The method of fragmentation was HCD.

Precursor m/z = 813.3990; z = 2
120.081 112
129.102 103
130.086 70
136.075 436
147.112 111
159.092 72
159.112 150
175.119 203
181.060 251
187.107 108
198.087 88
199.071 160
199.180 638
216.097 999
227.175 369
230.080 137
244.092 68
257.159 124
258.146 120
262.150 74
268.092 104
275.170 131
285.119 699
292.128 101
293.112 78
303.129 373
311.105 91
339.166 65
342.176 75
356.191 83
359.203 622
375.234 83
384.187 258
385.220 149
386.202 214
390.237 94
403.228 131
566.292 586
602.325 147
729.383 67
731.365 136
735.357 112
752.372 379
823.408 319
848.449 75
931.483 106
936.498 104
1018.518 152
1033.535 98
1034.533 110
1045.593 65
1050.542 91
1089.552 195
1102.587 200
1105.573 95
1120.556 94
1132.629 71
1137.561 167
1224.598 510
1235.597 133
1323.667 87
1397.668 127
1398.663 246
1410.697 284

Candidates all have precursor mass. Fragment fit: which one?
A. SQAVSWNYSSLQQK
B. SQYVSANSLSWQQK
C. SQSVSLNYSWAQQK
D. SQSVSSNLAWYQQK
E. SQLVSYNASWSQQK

Choice D, SQSVSSNLAWYQQK. The number of matched b and y ions is 6 for A, 5 for B, 10 for C, 14 for D and 5 for E.

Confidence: 99%
Fragment annotation: 147.112 -> y1 | 275.170 -> y2 | 403.228 -> y3 | 566.292 -> y4 | 752.372 -> y5 | 823.408 -> y6 | 936.498 -> y7 | 1050.542 -> y8 | 1137.561 -> y9 | 1224.598 -> y10 | 1323.667 -> y11 | 1410.697 -> y12 | 216.097 -> b2 | 303.129 -> b3 | 129.102 -> y1-H2O | 130.086 -> y1-NH3 | 257.159 -> y2-H2O | 258.146 -> y2-NH3 | 385.220 -> y3-H2O | 386.202 -> y3-NH3 | 198.087 -> b2-H2O | 199.071 -> b2-NH3 | 285.119 -> b3-H2O | 384.187 -> b4-H2O | 159.112 -> int SV-CO | 187.107 -> int SV | 292.128 -> int YQ | 136.075 -> Y immonium | 159.092 -> W immonium